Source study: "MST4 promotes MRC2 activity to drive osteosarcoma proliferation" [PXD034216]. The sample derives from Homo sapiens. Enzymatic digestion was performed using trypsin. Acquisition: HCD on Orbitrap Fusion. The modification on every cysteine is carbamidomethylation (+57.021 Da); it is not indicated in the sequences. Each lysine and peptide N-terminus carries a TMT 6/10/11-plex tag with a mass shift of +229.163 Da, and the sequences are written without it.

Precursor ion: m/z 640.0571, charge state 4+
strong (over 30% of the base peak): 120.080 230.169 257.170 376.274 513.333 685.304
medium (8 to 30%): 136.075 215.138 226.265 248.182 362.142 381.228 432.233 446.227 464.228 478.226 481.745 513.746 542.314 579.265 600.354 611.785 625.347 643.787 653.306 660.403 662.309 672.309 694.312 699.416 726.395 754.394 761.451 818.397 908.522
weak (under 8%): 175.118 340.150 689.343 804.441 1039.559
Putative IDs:
1) PSQM[Oxidation]EHAMETMMFTFHK (0.99)
Explained intensity: 73% | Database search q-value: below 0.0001 | Protein match: Protein S100-A10 (S100A10, P60903) | Residues: 2-18
Identified fragments: 120.080 (immonium F), 376.274 (y1), 513.333 (y2), 230.169 (tag ion), 685.304 (b10-H2O 2+), 257.170 (y2 2+), 660.403 (y3), 694.312 (b10 2+), 513.746 (b7 2+), 478.226 (b6 2+), 643.787 (b9 2+), 761.451 (y4), 754.394 (b5-CH4SO), 542.314 (b3), 908.522 (y5), 818.397 (b5), 579.265 (b8 2+), 625.347 (b4-CH4SO), 381.228 (y4 2+), 689.343 (b4), 1039.559 (y6)